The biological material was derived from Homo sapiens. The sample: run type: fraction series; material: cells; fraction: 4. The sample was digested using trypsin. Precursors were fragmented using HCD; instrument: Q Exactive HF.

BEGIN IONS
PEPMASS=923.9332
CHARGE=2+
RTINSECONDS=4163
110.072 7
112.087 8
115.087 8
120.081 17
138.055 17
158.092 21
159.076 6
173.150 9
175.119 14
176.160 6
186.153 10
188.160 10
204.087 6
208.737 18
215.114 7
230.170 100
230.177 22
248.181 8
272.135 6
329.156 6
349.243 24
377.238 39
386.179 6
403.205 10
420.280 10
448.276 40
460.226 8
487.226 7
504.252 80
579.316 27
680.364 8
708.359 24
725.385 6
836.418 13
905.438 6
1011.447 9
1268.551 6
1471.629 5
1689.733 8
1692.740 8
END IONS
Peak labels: immonium R-NH3 (112.09) | immonium F (120.08) | y_1-NH3 (158.09) | internal SA (159.08) | y_1 (175.12) | y_2-NH3 (215.11) | whole tag (230.17) | y_3-NH3 (272.14) | y_4-NH3 (329.16) | a_1 (349.24) | b_1 (377.24) | y_5-NH3 (386.18) | y_5 (403.21) | a_2 (420.28) | b_2 (448.28) | y_6-NH3 (487.23) | y_6 (504.25) | b_3 (579.32) | a_4 (680.36) | b_4 (708.36) | b_5 (836.42) | b_6-H2O (905.44) | y_11 (1011.45) | y_13 (1268.55)
Sequences that fit:
1. [TMT6plex]-FAMEQSFSADTGGGGR (0.99)
Modifications: a TMT 6/10/11-plex tag on the N-terminus; Molecular formula: C75[13C]4H120N21[15N]O27S; Calculated monoisotopic mass: 1845.8519 Da; Matched intensity: 76%; Cleavages seen: 8 of 15; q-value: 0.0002; Protein: E3 ubiquitin-protein ligase UBR4 (UBR4, Q5T4S7); Protein positions: 4968-4983; Organism: Homo sapiens; Measured neutral mass: 1845.852 Da